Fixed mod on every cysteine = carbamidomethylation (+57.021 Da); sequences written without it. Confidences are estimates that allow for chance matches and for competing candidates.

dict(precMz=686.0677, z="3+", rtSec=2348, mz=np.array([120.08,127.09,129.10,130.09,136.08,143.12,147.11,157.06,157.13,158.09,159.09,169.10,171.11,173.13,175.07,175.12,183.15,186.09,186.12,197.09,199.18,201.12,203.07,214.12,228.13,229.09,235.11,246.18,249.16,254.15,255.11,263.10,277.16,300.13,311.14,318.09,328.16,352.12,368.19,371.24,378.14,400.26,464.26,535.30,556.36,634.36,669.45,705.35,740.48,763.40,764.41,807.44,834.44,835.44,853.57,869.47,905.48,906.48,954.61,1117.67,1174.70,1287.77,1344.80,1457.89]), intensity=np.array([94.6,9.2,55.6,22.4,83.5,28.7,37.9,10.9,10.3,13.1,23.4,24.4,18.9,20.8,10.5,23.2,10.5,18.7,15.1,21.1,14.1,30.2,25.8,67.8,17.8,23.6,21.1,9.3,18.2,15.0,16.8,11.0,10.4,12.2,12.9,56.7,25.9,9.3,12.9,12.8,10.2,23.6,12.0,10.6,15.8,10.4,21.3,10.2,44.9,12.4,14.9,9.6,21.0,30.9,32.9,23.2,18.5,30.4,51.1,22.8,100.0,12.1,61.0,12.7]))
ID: VNNASLIGIGYTLALRPGVK
Match confidence: 99%
Precursor error: -1.4 ppm
Matched intensity: 58%
From protein: Non-selective voltage-gated ion channel VDAC3 (VDAC3, A0A8V0Z4P3)
Location: 259-278
Species: Gallus gallus
Assigned peaks: 129.10 = y1-H2O, 130.09 = y1-NH3, 136.08 = imm Y, 143.12 = internal-IG-CO, 147.11 = y1, 158.09 = internal-NA-CO, 171.11 = internal-IG, 173.13 = internal-SL-CO, 186.09 = internal-NA, 186.12 = a2, 197.09 = b2-NH3, 201.12 = internal-SL, 214.12 = b2, 228.13 = internal-GIG, 229.09 = internal-NN, 246.18 = y2, 254.15 = internal-PGV, 300.13 = internal-NNA, 311.14 = b3-NH3, 328.16 = b3, 400.26 = y4, 556.36 = y5, 740.48 = y7, 853.57 = y8, 954.61 = y9, 1117.67 = y10, 1174.70 = y11, 1287.77 = y12, 1344.80 = y13, 1457.89 = y14

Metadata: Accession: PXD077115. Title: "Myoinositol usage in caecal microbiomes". Taxon: Gallus gallus. Sample details: material: enrichment culture cell pellet from caecal digesta; treatment: 13C-labelled myo-inositol, 1 mM; dose: 1 mM; time: 8 hour incubation; medium: anaerobic minimal medium, 39 °C. Protease for the digest: trypsin. Instrument: Q Exactive HF; fragmentation: HCD.